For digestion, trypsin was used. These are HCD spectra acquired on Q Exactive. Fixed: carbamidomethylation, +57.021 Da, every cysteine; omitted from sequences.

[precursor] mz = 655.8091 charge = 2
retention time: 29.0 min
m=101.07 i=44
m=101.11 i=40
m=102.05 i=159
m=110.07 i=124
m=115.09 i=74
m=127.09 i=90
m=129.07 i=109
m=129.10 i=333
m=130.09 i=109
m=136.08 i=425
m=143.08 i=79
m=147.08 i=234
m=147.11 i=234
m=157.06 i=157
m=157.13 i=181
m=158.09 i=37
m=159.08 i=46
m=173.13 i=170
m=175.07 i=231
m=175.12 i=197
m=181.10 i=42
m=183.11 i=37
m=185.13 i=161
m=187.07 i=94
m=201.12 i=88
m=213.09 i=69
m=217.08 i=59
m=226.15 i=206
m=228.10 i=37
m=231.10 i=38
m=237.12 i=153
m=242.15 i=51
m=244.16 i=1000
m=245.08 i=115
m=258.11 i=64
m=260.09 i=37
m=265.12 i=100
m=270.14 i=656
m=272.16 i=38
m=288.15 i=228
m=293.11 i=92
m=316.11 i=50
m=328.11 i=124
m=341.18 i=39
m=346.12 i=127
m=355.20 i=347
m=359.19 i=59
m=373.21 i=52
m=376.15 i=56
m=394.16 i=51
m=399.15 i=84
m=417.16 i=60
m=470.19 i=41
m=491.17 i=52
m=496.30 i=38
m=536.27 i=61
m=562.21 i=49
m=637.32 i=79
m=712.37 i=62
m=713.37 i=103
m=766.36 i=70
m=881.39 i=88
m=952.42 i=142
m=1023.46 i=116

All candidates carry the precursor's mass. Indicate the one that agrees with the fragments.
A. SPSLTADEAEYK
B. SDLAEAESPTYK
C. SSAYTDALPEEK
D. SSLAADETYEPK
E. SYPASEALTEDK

Answer: D (SSLAADETYEPK). Matches (b and y ions) = 1 for A, 1 for B, 2 for C, 12 for D and 1 for E.

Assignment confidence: very strong
Peak identities: 147.11 y1, 244.16 y2, 373.21 y3, 536.27 y4, 637.32 y5, 766.36 y6, 881.39 y7, 952.42 y8, 1023.46 y9, 175.07 b2, 288.15 b3, 359.19 b4, 129.10 y1-H2O, 130.09 y1-NH3, 226.15 y2-H2O, 355.20 y3-H2O, 157.06 b2-H2O, 270.14 b3-H2O, 341.18 b4-H2O, 147.08 a2, 115.09 AA-CO internal, 143.08 AA internal, 157.13 LA-CO internal, 159.08 AD-CO internal, 173.13 SL-CO internal, 183.11 SL-H2O internal, 185.13 LA internal, 187.07 AD internal, 201.12 SL internal, 213.09 ET-H2O internal, 217.08 DE-CO internal, 231.10 ET internal, 237.12 TY-CO internal, 245.08 DE internal, 258.11 AAD internal, 265.12 TY internal, 272.16 SLA internal, 293.11 YE internal, 316.11 ADE internal, 328.11 DET-H2O internal, 346.12 DET internal, 376.15 ETY-H2O internal, 394.16 ETY internal, 417.16 ADET internal, 101.11 K immonium, 102.05 E immonium, 136.08 Y immonium